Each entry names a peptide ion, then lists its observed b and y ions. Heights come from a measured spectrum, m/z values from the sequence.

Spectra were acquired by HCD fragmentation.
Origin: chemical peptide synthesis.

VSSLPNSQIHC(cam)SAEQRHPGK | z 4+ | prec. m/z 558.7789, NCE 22
[923.442, 143] <y16++>
[711.680, 303] <y19+++>
[682.669, 376] <y18+++>
[676.994, 62] <b18+++>
[653.659, 100] <y17+++>
[615.964, 999] <y16+++>
[387.224, 27] <b4>
[274.140, 29] <b3>
[187.108, 133] <b2>

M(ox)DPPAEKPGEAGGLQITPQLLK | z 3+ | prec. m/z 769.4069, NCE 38
[1649.958, 16] <y16>
[1521.864, 137] <y15>
[1238.747, 61] <y12>
[1167.710, 71] <y11>
[1110.688, 25] <y10>
[1053.667, 29] <y9>
[1022.576, 46] <y20++>
[974.049, 30] <y19++>
[940.583, 144] <y8>
[925.523, 49] <y18++>
[825.483, 19] <y16++>
[812.524, 225] <y7>
[699.440, 400] <y6>
[657.255, 26] <b6>
[598.392, 999] <y5>
[528.212, 18] <b5>
[501.340, 58] <y4>
[457.175, 25] <b4>
[393.179, 27] <b7++>
[373.281, 207] <y3>
[360.122, 163] <b3>
[299.700, 46] <y5++>
[263.070, 372] <b2>
[260.197, 185] <y2>
[187.144, 24] <y3++>
[147.113, 242] <y1>

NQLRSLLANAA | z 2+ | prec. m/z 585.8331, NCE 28
[1010.574, 477] <b9>
[928.557, 182] <y9>
[896.531, 941] <b8>
[825.494, 806] <b7>
[815.473, 55] <y8>
[712.410, 347] <b6>
[599.326, 65] <b5>
[541.309, 999] <b10++>
[512.294, 115] <b4>
[505.791, 901] <b9++>
[464.782, 24] <y9++>
[459.256, 28] <y5>
[448.769, 382] <b8++>
[413.251, 283] <b7++>
[356.709, 84] <b6++>
[356.193, 73] <b3>
[346.172, 119] <y4>
[275.135, 199] <y3>
[243.109, 284] <b2>
[161.092, 308] <y2>

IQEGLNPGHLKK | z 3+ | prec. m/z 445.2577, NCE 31
[1092.616, 34] <y10>
[963.573, 89] <y9>
[793.468, 264] <y7>
[679.425, 999] <y6>
[610.841, 219] <y11++>
[582.372, 108] <y5>
[546.812, 473] <y10++>
[525.351, 119] <y4>
[482.290, 383] <y9++>
[428.214, 54] <b4>
[397.238, 225] <y7++>
[388.292, 73] <y3>
[371.193, 69] <b3>
[340.216, 271] <y6++>
[275.208, 180] <y2>
[242.150, 386] <b2>
[147.113, 343] <y1>

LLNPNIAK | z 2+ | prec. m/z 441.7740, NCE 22
[769.457, 119] <y7>
[736.435, 4] <b7>
[665.398, 5] <b6>
[656.373, 999] <y6>
[552.314, 4] <b5>
[542.330, 376] <y5>
[445.277, 16] <y4>
[438.271, 1] <b4>
[385.232, 30] <y7++>
[341.218, 117] <b3>
[331.234, 9] <y3>
[328.690, 67] <y6++>
[271.668, 8] <y5++>
[227.175, 468] <b2>
[218.150, 15] <y2>
[147.113, 14] <y1>